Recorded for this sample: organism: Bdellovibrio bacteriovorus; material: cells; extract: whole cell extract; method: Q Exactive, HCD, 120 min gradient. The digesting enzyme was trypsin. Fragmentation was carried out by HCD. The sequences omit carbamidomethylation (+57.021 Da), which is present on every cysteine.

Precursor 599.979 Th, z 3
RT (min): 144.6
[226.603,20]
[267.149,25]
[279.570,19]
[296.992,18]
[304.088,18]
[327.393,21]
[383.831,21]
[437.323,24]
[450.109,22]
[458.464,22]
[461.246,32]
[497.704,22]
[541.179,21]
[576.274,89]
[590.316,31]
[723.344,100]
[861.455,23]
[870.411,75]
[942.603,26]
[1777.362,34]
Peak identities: y4 at 461.25, y5 at 576.27, y6 at 723.34, y7 at 870.41
Suggested sequence: LLQEVLTMFFDQASR (very likely, 90%)
Formula: C81H128N20O24S | Cleavages seen: 4 of 14 | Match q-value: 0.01 | Protein: Sensory/regulatory protein RpfC (B9G79_09910, A0A1Z3NDD2) | Location: 346-360 | Measured neutral mass: 1796.915 Da | Order taken from the database: L1-M8, Q12-R15